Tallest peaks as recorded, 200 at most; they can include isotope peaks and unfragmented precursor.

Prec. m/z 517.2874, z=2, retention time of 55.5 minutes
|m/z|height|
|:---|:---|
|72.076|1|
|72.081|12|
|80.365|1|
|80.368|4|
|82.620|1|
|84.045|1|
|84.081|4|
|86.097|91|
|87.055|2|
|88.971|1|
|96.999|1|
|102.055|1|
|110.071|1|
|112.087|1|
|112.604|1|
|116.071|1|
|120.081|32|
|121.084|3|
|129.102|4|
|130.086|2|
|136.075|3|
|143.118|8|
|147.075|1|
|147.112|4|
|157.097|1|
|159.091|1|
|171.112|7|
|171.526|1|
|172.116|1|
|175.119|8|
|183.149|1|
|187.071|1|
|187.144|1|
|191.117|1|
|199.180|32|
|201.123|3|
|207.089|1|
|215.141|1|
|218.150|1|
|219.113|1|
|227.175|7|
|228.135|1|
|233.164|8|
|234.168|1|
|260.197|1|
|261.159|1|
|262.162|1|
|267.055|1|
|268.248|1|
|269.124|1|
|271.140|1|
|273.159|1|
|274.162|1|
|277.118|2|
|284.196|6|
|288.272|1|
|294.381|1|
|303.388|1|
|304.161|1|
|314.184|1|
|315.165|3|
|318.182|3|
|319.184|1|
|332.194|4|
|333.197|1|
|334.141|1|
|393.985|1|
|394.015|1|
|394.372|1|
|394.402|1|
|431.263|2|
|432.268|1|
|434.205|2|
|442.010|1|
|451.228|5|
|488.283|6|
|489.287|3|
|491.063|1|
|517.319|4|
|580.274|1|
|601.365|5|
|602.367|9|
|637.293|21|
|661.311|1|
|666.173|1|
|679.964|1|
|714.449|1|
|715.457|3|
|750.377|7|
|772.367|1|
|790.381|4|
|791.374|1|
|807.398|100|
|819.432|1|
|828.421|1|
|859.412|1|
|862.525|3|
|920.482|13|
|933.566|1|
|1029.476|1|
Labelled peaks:
| m/z | ion |
|---|---|
| 84.045 | immonium E-H2O |
| 86.097 | immonium L/I |
| 102.055 | immonium E |
| 112.087 | immonium R-NH3 |
| 120.081 | immonium F |
| 121.084 | immonium F iso1 |
| 175.119 | y1 |
| 187.071 | int. GE |
| 199.180 | a2 |
| 227.175 | b2 |
| 228.135 | int. GLG |
| 277.118 | int. EF |
| 284.196 | b3 |
| 304.161 | y2 |
| 334.141 | int. GEF |
| 434.205 | y3-NH3 |
| 451.228 | y3 |
| 580.274 | y4 |
| 637.293 | y5 |
| 750.377 | y6 |
| 807.398 | y7 |
| 920.482 | y8 |
Sequence: IIGLGEFER
Reliability: very strong
Close rivals: none close
PTMs: none | Mass error: -0.1 ppm | Bonds covered: 8 of 8 | Precursor neutral mass: 1032.560 Da | Residues whose order the peaks leave open: none
Another precursor seems to contribute: VAFLLGVNAK/2 at m/z 516.32, with y1 147.112, b2 171.112, y2 218.150, b3 318.182, y3 332.194, b4 431.263, y5 488.283, y6 601.365, y7 714.449

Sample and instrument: Derived from Schistosoma mansoni. Conditions of this sample: material: esophageal fragment of adult worm; time: adult, 45 days after mouse infection. enzyme=trypsin. Acquisition instrument: Q Exactive HF.